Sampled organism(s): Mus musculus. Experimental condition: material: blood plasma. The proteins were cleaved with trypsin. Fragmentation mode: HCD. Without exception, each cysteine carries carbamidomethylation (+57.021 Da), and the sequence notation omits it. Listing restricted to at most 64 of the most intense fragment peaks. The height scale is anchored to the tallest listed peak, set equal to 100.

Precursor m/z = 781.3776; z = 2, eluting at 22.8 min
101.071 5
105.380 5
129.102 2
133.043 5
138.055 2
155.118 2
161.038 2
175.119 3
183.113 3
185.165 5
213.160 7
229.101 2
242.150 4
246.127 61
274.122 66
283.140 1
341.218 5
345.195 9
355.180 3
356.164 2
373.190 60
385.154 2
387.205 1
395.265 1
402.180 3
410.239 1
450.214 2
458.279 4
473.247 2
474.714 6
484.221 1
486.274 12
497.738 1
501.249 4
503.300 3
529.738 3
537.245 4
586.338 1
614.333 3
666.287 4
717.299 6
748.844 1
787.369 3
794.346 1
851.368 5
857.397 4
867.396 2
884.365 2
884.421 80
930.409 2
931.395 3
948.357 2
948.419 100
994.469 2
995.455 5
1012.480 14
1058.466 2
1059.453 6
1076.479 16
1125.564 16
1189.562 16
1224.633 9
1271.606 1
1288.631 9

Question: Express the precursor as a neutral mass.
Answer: Evaluating 2 × (m/z − 1.00728) gives 1560.741 Da.

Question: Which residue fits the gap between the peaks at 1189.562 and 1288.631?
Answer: A difference of 99.069 is observed; it matches valine (V), residue mass 99.068.

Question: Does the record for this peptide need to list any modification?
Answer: Modified: yes (oxidation on M12).

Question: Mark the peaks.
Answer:
mz,ion
101.071,Imm-Q
133.043,a1+
175.119,y1+
185.165,internal IV-CO
213.160,internal IV
242.150,internal LQ
246.127,a2+
274.122,b2+
283.140,internal QPG
341.218,internal VLQ
345.195,a3+
355.180,b3-H2O+
373.190,b3+
450.214,y4+
458.279,a4+
473.247,y5-CH4SO+
474.714,y9++
486.274,b4+
529.738,y10-H2O++
537.245,y5+
586.338,a5+
614.333,b5+
666.287,y6+
787.369,y8-CH4SO+
794.346,y7+
851.368,y8+
884.421,y9-CH4SO+
930.409,y9-H2O+
931.395,y9-NH3+
948.419,y9+
1012.480,y10-CH4SO+
1058.466,y10-H2O+
1059.453,y10-NH3+
1076.479,y10+
1125.564,y11-CH4SO+
1189.562,y11+
1224.633,y12-CH4SO+
1271.606,y12-NH3+
1288.631,y12+

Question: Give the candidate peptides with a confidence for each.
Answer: CIVLQPGQESGM[+15.9949]AR
Certainty: almost certain, 99%

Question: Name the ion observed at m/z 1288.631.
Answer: For m/z 1288.631, the assignment is y12+: the last 12 residues (VLQPGQESGMAR), charge 1+.

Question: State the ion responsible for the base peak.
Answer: The peak at m/z 948.419 comes from y9+, that is, the last 9 residues (PGQESGMAR), charge 1+.

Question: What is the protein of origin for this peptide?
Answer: Isoform 3 of Interferon alpha/beta receptor 2 (Ifnar2, O35664-3), residues 227 to 240.

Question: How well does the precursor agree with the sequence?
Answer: Theoretical m/z = 781.3767, thus error = +1.2 ppm.